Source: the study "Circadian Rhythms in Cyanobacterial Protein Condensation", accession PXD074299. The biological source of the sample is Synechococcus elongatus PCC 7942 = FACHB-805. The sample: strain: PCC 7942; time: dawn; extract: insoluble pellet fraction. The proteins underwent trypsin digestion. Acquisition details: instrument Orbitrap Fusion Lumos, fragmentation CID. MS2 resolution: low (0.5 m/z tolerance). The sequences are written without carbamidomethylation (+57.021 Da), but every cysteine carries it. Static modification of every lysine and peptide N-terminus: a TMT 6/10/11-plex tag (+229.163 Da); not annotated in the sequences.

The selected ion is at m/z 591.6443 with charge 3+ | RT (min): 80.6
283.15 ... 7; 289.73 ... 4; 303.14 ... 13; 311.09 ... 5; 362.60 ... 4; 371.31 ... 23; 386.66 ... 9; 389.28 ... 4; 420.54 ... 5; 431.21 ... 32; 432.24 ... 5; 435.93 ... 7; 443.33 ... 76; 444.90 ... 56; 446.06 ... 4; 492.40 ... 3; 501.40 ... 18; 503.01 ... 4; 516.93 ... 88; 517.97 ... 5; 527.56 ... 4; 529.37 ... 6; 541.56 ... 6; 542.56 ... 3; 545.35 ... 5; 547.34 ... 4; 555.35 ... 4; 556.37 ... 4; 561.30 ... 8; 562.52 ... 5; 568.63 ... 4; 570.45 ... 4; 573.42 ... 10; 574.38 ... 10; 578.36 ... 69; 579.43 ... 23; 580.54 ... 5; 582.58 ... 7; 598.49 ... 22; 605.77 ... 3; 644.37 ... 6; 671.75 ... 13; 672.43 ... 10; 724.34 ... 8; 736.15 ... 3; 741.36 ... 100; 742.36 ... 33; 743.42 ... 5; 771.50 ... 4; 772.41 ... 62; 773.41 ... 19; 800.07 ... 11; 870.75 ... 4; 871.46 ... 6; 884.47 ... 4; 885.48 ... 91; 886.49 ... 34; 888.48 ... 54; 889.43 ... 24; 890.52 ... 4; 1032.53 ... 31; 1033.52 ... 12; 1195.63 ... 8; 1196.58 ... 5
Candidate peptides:
- IGEDQLFYFQQR [99%]
Mods: only the fixed ones
Explained intensity: 85%
Bonds covered: 9 of 11
Protein match: Iron-regulated ABC transporter membrane component SufB (Synpcc7942_1735, Q31MF4)
Location: 424-435
Measured neutral mass: 1771.911 Da
Order not fixed by the main ion series: I1-E3
Identified fragments:
283.15 ... 7 (?); 289.73 ... 4 (y4++); 303.14 ... 13 (y2); 311.09 ... 5 (?); 362.60 ... 4 (?); 371.31 ... 23 (y5++); 386.66 ... 9 (b5++); 389.28 ... 4 (?); 420.54 ... 5 (?); 431.21 ... 32 (y3); 432.24 ... 5 (y3 M+1); 435.93 ... 7 (?); 443.33 ... 76 (b6++); 444.90 ... 56 (y6++); 446.06 ... 4 (?); 492.40 ... 3 (?); 501.40 ... 18 (y7++ or a3); 503.01 ... 4 (?); 516.93 ... 88 (b7++); 517.97 ... 5 (?); 527.56 ... 4 (?); 529.37 ... 6 (b3); 541.56 ... 6 (?); 542.56 ... 3 (?); 545.35 ... 5 (?); 547.34 ... 4 (?); 555.35 ... 4 (?); 556.37 ... 4 (?); 561.30 ... 8 (y4-NH3); 562.52 ... 5 (?); 568.63 ... 4 (?); 570.45 ... 4 (?); 573.42 ... 10 (?); 574.38 ... 10 (?); 578.36 ... 69 (y4); 579.43 ... 23 (y4 M+1); 580.54 ... 5 (?); 582.58 ... 7 (?); 598.49 ... 22 (b8++); 605.77 ... 3 (?); 644.37 ... 6 (b4); 671.75 ... 13 (b9++); 672.43 ... 10 (?); 724.34 ... 8 (y5-NH3); 736.15 ... 3 (?); 741.36 ... 100 (y5); 742.36 ... 33 (y5 M+1); 743.42 ... 5 (?); 771.50 ... 4 (?); 772.41 ... 62 (b5); 773.41 ... 19 (b5 M+1); 800.07 ... 11 (b11++); 870.75 ... 4 (?); 871.46 ... 6 (?); 884.47 ... 4 (?); 885.48 ... 91 (b6); 886.49 ... 34 (b6 M+1); 888.48 ... 54 (y6); 889.43 ... 24 (y6 M+1); 890.52 ... 4 (?); 1032.53 ... 31 (b7); 1033.52 ... 12 (b7 M+1); 1195.63 ... 8 (b8); 1196.58 ... 5 (b8 M+1)